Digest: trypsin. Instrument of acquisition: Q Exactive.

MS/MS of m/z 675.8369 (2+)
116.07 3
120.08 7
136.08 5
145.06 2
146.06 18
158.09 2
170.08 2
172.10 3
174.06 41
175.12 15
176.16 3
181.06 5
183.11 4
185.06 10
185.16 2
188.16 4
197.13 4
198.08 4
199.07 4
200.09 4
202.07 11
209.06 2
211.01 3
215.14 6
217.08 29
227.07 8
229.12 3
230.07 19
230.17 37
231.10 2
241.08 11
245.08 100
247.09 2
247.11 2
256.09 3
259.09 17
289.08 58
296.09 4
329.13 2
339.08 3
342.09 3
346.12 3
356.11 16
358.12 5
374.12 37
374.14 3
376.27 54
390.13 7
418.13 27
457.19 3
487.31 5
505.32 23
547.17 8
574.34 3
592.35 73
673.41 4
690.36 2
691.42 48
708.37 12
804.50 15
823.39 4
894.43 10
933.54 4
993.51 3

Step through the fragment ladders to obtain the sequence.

The precursor ion at m/z 675.8369 carries charge 2+, so its neutral mass is 1349.659 Da.

y fragments, read from the C-terminus, starting with one water and one proton (19.018):
y1 376.27: +357.25 = K(+229.16)
y2 505.32: +129.05 = E
y3 592.35: +87.03 = S
y4 691.42: +99.07 = V
y5 804.50: +113.08 = L/I
y6 933.54: +129.04 = E
Whole peptide (MH+) minus the last y ion: 417.13 = an unread stretch

b series read N-terminus first; origin at a proton (1.007):
b1 174.06: +173.05 = M with the terminal +42.01
b2 289.08: +115.02 = D
b3 418.13: +129.05 = E
b4 547.17: +129.04 = E

The peptide that matches is [Acetyl]-MDEEIVSEK[TMT6plex], with a calculated mass of 1349.659 Da. The masses do not tell L from I, so that choice is not read from the ladders.

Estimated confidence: 99%
Matched peaks: 146.06 a1; 174.06 b1; 199.07 int SE-H2O; 217.08 int SE; 227.07 int DE-H2O; 230.17 intact tag; 231.10 int EE-CO; 241.08 int EE-H2O; 245.08 int DE; 259.09 int EE; 289.08 b2; 356.11 int DEE-H2O; 374.12 int DEE; 376.27 y1; 390.13 a3; 418.13 b3; 487.31 y2-H2O; 505.32 y2; 547.17 b4; 574.34 y3-H2O; 592.35 y3; 673.41 y4-H2O; 691.42 y4; 804.50 y5; 933.54 y6